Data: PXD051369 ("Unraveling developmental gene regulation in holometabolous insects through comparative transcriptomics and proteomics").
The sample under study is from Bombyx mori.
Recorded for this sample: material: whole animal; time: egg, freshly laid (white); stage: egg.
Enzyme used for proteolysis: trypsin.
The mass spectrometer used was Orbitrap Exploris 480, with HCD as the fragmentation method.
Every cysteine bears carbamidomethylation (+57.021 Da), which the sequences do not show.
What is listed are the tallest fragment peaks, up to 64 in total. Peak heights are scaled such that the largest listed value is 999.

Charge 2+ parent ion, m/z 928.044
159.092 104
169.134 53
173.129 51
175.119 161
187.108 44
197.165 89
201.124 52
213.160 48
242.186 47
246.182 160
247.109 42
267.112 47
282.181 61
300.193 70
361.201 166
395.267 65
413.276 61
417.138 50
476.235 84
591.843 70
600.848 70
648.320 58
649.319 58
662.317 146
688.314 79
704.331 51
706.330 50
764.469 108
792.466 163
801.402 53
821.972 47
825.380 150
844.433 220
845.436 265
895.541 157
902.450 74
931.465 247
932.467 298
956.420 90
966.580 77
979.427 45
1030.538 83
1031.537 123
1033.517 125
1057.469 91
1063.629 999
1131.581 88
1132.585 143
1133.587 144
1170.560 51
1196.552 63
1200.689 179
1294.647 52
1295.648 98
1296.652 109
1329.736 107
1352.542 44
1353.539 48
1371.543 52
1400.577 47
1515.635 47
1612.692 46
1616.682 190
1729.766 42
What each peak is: 175.119 [y1 +R] | 895.541 [y9] | 966.580 [y10 +A] | 1063.629 [y11 +P] | 1200.689 [y12 +H] | 600.848 [y12^2+] | 1329.736 [y13 +E] | 821.972 [y16^2+ +SLL] | 213.160 [b2 +LV] | 300.193 [b3 +S] | 413.276 [b4 +L] | 792.466 [b7 +LEH] | 591.843 [y12-H2O^2+] | 282.181 [b3-H2O] | 395.267 [b4-H2O] | 764.469 [a7]
Matches: {"LVSLLEHPAPAVATPALR": "very high"}
Chemical formula: C85H143N23O23; Intensity explained: 35%; Bond coverage: 9 of 17; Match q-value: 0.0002; Protein: Importin subunit alpha (101747136, A0A8R1WMV6); Position in protein: 279-296; Species: Bombyx mori; Neutral mass: 1854.073 Da; Order taken from the database: L1-V2, P10-L17